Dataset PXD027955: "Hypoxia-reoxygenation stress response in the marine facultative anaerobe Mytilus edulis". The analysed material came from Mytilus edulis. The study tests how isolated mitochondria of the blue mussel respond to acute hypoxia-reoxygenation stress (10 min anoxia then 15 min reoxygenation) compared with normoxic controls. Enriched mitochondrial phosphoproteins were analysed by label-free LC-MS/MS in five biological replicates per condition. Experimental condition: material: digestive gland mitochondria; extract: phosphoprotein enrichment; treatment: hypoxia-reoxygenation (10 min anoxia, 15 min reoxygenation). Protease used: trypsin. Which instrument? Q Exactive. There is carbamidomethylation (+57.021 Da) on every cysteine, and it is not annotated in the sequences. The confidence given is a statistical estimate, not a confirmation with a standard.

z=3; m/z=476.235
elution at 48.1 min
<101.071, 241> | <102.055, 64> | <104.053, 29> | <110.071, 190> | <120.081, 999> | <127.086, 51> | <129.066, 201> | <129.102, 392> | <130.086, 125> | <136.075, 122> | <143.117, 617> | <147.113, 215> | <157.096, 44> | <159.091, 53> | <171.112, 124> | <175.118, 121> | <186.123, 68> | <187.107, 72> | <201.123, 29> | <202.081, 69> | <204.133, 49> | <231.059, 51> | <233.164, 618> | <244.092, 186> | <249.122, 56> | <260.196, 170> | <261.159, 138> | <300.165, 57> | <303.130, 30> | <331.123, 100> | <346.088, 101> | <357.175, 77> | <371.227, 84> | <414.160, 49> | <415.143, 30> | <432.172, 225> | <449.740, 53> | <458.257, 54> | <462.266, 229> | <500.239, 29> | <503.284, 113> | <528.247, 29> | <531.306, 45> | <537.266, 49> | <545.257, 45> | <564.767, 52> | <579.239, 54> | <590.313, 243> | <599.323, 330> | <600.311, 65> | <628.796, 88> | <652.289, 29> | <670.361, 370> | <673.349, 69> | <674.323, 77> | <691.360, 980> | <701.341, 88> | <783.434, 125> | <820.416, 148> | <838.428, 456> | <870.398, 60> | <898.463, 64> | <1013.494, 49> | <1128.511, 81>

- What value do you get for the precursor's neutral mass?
  Applying (m/z − 1.00728) × 3 yields 1425.683 Da.

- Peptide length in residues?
  It has 14 residues.

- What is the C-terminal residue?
  Residue: arginine (R).

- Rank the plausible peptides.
  AVGADDDLAHSSIR - confident, 99%

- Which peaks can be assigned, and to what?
  - 110.071: Imm-H
- 143.117: a2
- 171.112: b2
- 175.118: y1
- 244.092: int. GAD
- 300.165: y5 2+
- 346.088: int. DDD
- 449.740: y8 2+
- 462.266: y4
- 564.767: y10 2+
- 599.323: y5
- 628.796: y12 2+
- 670.361: y6
- 783.434: y7
- 898.463: y8
- 1013.494: y9
- 1128.511: y10

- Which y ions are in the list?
  y1, y4, y5, y6, y7, y8, y9, y10 and y12.

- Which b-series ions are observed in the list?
  b2.

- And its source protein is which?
  cysteine desulfurase (MEDL_41806, A0A8S3T4Y5), residues 396 to 409.

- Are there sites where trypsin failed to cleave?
  No missed sites.